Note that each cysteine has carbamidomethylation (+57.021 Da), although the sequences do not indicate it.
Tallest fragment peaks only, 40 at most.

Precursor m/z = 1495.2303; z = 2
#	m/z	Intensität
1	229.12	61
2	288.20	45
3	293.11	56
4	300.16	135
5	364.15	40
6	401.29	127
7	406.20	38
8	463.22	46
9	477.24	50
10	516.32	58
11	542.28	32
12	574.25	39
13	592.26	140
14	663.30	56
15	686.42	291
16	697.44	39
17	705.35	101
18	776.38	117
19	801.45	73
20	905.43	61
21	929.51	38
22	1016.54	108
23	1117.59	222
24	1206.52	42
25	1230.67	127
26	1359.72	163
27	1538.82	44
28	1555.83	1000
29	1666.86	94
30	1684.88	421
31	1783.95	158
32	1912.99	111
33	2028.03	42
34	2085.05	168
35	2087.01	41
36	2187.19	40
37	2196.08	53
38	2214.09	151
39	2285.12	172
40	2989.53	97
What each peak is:
  288.20 y2
  401.29 y3
  516.32 y4
  686.42 y6
  801.45 y7
  929.51 y8
  1016.54 y9
  1117.59 y10
  1230.67 y11
  1359.72 y12
  1555.83 y14
  1684.88 y15
  1783.95 y16
  1912.99 y17
  2028.03 y18
  2085.05 y19
  2214.09 y20
  2285.12 y21
  229.12 b2
  300.16 b3
  463.22 b4
  592.26 b5
  705.35 b6
  776.38 b7
  905.43 b8
  1206.52 b11
  1538.82 y14-NH3
  1666.86 y15-H2O
  2196.08 y20-H2O
  574.25 b5-H2O
  293.11 internal YE
  364.15 internal AYE
  406.20 internal YEL
  477.24 internal LAYE
Interpretation: DLAYELAEGDEVEPVEITSQDGLDILR, 99%
PTMs: none
Calculated monoisotopic mass: 2988.4452 Da
Precursor error: +0.3 ppm
Bond coverage: 22 of 26
Protein: Threonine--tRNA ligase (thrS1, A0ABY3ZA50)
Residues: 46-72
Neutral mass: 2988.446 Da

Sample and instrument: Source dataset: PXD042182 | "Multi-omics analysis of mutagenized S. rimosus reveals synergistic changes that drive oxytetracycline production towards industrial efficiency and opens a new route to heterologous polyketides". The origin of the sample is Streptomyces rimosus subsp. rimosus. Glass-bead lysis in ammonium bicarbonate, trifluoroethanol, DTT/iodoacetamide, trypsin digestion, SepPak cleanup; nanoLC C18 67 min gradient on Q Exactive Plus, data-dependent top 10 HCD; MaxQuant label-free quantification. Sample details: material: cells. The enzyme used for digestion was trypsin. Fragments with a clear isotope pattern were recalculated as singly charged ions.